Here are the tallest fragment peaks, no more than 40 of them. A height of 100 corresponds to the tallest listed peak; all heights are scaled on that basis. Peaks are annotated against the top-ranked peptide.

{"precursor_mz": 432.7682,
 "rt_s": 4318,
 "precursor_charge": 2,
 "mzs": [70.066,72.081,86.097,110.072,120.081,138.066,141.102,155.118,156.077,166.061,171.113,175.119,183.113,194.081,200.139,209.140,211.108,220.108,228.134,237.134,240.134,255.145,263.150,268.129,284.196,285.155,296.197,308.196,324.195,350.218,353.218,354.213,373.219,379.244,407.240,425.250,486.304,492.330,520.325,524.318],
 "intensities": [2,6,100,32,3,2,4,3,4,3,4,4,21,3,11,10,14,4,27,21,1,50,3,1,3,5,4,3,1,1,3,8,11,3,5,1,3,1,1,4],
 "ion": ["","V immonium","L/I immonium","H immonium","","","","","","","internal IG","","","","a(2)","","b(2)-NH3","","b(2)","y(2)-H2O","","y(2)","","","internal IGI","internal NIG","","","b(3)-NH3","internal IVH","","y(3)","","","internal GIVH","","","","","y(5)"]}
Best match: LNIGIVHV
Confidence: 95%
Competing matches: none close
Formula: C40H69N11O10 | Theoretical neutral mass: 863.5229 Da | Mass error: -1.2 ppm | Matched intensity: 75% | Cleavages seen: 4 of 7 | Source protein: ATP-dependent 6-phosphofructokinase subunit alpha (PFK1, P16861) | Protein positions: 594-601 | Observed mass: 863.522 Da | Specificity: one end was not made by the enzyme | Residues the ladder does not order: L1-N2, G4-I5, H7-V8

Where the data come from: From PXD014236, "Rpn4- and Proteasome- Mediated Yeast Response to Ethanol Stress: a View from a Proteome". The biological material was derived from Saccharomyces cerevisiae. The sample: medium: YPD. enzyme=trypsin. Spectra from Q Exactive HF.